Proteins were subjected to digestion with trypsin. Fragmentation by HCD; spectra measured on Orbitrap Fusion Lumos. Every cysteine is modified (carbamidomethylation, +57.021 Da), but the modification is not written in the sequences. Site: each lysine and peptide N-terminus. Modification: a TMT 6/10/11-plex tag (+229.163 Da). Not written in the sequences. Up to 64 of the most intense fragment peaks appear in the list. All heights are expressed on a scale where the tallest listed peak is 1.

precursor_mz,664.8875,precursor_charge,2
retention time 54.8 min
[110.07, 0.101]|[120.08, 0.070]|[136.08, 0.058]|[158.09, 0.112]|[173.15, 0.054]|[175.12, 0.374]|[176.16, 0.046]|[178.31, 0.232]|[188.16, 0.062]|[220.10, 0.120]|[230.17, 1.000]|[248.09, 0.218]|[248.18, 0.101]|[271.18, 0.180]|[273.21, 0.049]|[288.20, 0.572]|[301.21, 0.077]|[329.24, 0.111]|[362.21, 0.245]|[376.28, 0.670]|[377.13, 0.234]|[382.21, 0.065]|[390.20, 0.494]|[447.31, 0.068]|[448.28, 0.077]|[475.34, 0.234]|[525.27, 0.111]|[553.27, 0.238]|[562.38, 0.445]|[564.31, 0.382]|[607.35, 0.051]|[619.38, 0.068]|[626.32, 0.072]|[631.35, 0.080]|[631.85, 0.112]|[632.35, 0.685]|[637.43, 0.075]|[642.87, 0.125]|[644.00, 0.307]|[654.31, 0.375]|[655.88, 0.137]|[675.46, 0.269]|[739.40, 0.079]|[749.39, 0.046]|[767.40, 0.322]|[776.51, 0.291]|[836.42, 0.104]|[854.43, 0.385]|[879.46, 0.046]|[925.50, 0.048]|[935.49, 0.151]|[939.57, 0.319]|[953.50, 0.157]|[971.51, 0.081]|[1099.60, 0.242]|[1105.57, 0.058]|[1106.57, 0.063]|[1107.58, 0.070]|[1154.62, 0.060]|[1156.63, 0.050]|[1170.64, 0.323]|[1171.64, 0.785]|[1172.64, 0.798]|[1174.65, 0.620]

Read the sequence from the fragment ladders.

At charge 2+, a precursor m/z of 664.8875 gives a neutral mass of 1327.760 Da.

y series, reading in from the C-terminus, initial value water plus a proton (19.018):
y1 376.28: +357.26 = K(+229.16)
y2 475.34: +99.06 = V
y3 562.38: +87.04 = S
y4 675.46: +113.08 = L/I
y5 776.51: +101.05 = T
y6 939.57: +163.06 = Y
Interval from the last y ion to the full peptide (MH+): 389.20 = C(+57.02) with the terminal +229.16

In the b series, reading runs from the N-terminus and begins at a proton (1.007):
b1 390.20: +389.19 = C(+57.02) with the terminal +229.16
b2 553.27: +163.07 = Y
b3 654.31: +101.04 = T
b4 767.40: +113.09 = L/I
b5 854.43: +87.03 = S
b6 953.50: +99.07 = V
Interval from the last b ion to the full peptide (MH+ less H2O): 357.26 = K(+229.16)

The peptide assignment is CYTLSVK, for which the calculated mass is 1327.758 Da. The steps do not tell L from I, so the letters chosen there are not shown by the ladders.

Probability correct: 0.99
Marked peaks: 376.28 (y1), 475.34 (y2), 562.38 (y3), 675.46 (y4), 776.51 (y5), 939.57 (y6), 390.20 (b1), 553.27 (b2), 654.31 (b3), 767.40 (b4), 854.43 (b5), 953.50 (b6), 749.39 (b4-H2O), 836.42 (b5-H2O), 935.49 (b6-H2O), 362.21 (a1), 525.27 (a2), 626.32 (a3), 739.40 (a4), 925.50 (a6), 655.88 (precursor-H2O 2+), 136.08 (imm(Y)), 230.17 (intact tag)